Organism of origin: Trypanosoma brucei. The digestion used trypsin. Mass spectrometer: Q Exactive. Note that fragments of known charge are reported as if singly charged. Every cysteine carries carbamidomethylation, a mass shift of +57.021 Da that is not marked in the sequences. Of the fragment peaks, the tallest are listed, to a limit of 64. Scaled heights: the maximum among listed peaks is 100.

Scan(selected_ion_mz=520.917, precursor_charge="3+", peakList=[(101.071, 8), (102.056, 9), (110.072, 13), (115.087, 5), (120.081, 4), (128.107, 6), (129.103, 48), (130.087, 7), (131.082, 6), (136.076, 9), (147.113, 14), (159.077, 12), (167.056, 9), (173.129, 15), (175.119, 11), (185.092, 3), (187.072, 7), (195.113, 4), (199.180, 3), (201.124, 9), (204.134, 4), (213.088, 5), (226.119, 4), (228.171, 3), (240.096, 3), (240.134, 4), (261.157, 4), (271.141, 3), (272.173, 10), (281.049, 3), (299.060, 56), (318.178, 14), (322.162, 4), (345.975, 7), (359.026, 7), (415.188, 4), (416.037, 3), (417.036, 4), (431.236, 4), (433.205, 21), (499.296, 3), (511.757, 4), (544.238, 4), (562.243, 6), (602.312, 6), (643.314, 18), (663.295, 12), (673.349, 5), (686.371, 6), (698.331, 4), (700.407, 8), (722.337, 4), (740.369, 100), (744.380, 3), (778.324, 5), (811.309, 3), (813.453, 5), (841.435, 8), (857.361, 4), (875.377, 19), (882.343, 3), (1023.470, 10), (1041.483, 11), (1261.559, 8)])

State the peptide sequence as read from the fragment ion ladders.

The precursor has m/z 520.917 and charge 3+, which gives a neutral mass of 1559.729 Da.

From a start of water plus a proton (19.018), the y ions read from the C-terminal end:
y1 147.113: +128.095 = K
y2 204.134: +57.021 = G
y3 261.157: +57.023 = G
y4 318.178: +57.021 = G
y5 433.205: +115.027 = possibly D
y6 562.243: +129.038 = E
y7 663.295: +101.052 = T
y8 778.324: +115.029 = D
y9 875.377: +97.053 = P
y ion 1261.559: +386.182 = a gap (residues unknown)
Interval from the last y ion to the full peptide (MH+): 299.18 = a gap, perhaps L/I + W

With a proton (1.007) as the starting point, the b ladder from the N-terminus reads:
b2 201.124: +200.117 = a gap, perhaps L/I + S, or T + V
b ion 686.371: +485.247 = a gap (residues unknown)

Given the precursor mass, the b ion at 201.124 and the y ion at 1261.559 break bonds that are 99.06 apart: V

Partial sequence: [200.117 Da]V[386.182 Da]PDTE[115.027 Da]GGGK.

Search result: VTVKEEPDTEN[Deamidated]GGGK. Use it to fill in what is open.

200.117: VT, 200.116 by calculation
386.182: KEE, 386.180 by calculation
115.027: N[Deamidated], 115.027 by calculation
The whole peptide comes to 1559.731 Da, against 1559.729 measured.

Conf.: 99%
Identified fragments: 102.056 [imm(E)]; 129.103 [y1-H2O]; 130.087 [y1-NH3]; 131.082 [y3 2+]; 147.113 [y1]; 173.129 [a2]; 201.124 [b2]; 204.134 [y2]; 261.157 [y3]; 318.178 [y4]; 433.205 [y5]; 544.238 [y6-H2O]; 562.243 [y6]; 663.295 [y7]; 686.371 [b6]; 722.337 [y14-H2O 2+]; 778.324 [y8]; 857.361 [y9-H2O]; 875.377 [y9]; 1261.559 [y12]